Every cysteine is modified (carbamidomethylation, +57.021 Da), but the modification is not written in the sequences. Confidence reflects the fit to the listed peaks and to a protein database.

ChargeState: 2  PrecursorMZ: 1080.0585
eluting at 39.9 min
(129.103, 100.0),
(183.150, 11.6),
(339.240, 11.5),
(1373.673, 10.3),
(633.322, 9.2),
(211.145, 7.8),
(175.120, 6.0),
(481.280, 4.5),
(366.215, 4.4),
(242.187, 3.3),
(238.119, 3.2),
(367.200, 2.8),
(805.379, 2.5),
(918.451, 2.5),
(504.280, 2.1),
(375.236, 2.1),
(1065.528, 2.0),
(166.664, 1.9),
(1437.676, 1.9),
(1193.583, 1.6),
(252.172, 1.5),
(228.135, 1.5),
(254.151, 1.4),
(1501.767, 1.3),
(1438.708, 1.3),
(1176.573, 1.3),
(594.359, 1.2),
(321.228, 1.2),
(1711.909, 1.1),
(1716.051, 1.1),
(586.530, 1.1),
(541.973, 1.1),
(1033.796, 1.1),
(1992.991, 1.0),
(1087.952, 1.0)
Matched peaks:
175.120 → y_1
375.236 → y_3
504.280 → y_4
633.322 → y_5
805.379 → y_7
918.451 → y_8
1065.528 → y_9
1193.583 → y_10
Proposed sequence: [Carbamyl]-N[Deamidated]LKPIKPMQFLGDEETVR (probable); else [Carbamyl]-NLKPIKPMQFLGDEETVR isolated at M+1 (unlikely)
The 1 Da shift has two readings: isotope or deamidation.
Mods: carbamylation on the N-terminus and deamidation on N1 | Formula: C95H155N25O30S | Monoisotopic mass: 2158.1092 Da | Precursor mass error: -3.1 ppm | Matched intensity: 13% | Bond coverage: 8 of 17 | Source protein: Phosphoglycerate mutase 1 (PGAM1, P18669)

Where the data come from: The sample is from Homo sapiens. Sample details: clinical group: histologically normal; time: adult; material: B cells; extract: basic reversed-phase peptide fractionation; method: basic reversed-phase fractionation, LTQ Orbitrap Velos; fraction: 10. The protease here was trypsin. The peptide ions were fragmented by HCD.